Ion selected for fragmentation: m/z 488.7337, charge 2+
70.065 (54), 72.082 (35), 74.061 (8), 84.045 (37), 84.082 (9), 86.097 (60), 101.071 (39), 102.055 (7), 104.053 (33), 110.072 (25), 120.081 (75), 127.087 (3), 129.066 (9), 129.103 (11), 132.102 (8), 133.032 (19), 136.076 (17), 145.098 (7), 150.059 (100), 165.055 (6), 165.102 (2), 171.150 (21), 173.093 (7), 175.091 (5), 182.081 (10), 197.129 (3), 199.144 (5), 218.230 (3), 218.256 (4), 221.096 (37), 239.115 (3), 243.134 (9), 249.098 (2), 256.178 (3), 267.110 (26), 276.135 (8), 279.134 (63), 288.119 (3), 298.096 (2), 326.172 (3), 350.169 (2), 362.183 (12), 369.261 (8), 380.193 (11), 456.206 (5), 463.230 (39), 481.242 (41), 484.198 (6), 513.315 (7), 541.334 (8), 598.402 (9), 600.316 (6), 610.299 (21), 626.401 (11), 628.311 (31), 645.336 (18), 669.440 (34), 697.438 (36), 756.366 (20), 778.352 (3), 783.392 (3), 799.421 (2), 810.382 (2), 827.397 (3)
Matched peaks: 74.061 (imm T), 84.045 (imm E-18), 86.097 (imm L/I), 101.071 (imm Q), 102.055 (imm E), 104.053 (imm M), 110.072 (imm H), 120.081 (imm F), 150.059 (y1), 221.096 (y2), 239.115 (a2), 243.134 (internal EL), 249.098 (b2-18), 267.110 (b2), 276.135 (internal FQ), 362.183 (b3-18), 380.193 (b3), 463.230 (b4-18), 481.242 (b4), 600.316 (a5), 610.299 (b5-18), 628.311 (b5), 756.366 (b6), 810.382 (b7-17)
Proposed sequence: HELTFQAM
Estimated confidence: near certain
Competing matches: none found
Elemental formula: C43H65N11O13S; Calculated mass: 975.4484 Da; Mass error: +4.5 ppm; Matched intensity: 58%; Backbone bonds with an ion: 6 of 7; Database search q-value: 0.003; Stretches of unproven order: H1-E2

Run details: Species sampled: Homo sapiens. Recorded for this sample: extract: MHC class I immunoprecipitated peptides. Undigested sample; no protease applied. Measured on orbitrap.